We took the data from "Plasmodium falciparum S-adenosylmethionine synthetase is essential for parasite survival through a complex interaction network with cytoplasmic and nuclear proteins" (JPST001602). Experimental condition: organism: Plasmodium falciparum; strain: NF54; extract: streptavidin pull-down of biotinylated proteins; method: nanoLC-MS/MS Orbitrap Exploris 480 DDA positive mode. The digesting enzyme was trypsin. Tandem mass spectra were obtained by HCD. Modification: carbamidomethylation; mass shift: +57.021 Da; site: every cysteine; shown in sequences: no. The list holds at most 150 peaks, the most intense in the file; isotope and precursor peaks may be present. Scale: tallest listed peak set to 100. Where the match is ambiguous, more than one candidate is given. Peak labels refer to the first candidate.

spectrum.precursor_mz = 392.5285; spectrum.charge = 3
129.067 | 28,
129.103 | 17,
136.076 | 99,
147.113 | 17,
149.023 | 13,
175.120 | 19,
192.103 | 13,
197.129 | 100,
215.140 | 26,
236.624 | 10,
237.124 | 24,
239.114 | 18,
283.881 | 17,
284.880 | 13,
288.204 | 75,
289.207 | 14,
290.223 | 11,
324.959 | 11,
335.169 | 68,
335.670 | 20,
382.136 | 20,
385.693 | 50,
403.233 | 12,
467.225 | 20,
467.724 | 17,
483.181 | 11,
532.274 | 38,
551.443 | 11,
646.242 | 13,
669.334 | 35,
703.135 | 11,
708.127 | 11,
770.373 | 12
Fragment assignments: 136.076 imm. Y; 288.204 y2; 335.169 y5++; 385.693 y6++; 532.274 y4; 669.334 y5; 215.140 a2; 335.670 y5++ 13C; 382.136 int(HED); 467.225 y7++; 175.120 y1; 239.114 int(TH); 467.724 y7++ 13C; 289.207 y2 13C; 403.233 y3; 770.373 y6; 483.181 int(THED)
Interpretation: EIYTHEDLR (almost certain)
Modifications: none | Explained intensity: 64% | Bonds covered: 7 of 8 | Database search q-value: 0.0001 | Observed mass: 1174.564 Da